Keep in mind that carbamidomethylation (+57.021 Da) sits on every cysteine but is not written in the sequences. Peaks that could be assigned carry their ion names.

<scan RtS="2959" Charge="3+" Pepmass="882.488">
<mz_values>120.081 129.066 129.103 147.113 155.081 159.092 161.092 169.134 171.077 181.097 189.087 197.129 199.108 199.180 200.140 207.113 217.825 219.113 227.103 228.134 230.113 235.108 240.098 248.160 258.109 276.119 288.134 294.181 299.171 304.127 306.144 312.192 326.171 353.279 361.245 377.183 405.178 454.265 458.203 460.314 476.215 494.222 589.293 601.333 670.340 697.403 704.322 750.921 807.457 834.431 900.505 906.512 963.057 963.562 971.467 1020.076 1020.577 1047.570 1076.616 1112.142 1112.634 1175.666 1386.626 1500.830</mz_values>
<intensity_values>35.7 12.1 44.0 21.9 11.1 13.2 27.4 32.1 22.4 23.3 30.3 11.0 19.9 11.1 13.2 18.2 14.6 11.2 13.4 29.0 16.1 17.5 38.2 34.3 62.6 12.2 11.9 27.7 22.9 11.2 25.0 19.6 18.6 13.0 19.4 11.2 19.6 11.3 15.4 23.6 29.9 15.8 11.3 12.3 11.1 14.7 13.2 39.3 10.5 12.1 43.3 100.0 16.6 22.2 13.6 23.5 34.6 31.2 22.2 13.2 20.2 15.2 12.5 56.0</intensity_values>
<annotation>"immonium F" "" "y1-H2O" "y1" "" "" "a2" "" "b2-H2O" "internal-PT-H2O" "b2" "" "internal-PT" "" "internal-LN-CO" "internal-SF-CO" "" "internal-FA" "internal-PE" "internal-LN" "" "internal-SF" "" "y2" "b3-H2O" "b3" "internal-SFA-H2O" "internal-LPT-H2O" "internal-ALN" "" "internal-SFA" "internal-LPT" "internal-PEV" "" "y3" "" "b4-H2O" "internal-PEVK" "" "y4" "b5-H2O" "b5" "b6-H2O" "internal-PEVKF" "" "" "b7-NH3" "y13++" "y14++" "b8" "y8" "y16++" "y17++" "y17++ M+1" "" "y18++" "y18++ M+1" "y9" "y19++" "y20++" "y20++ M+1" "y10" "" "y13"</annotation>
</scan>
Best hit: TSSFALNLPTLPEVKFPEVDVLTK, probability 99%
PTMs: none | Intensity explained: 82% | Protein: Apolipoprotein B-100 (APOB, P04114) | Taxon: Homo sapiens | Neutral mass: 2644.442 Da

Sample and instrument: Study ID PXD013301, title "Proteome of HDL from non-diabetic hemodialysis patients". The biological source of the sample is Homo sapiens. Peptides were generated by digestion with trypsin. These spectra were measured on Q Exactive.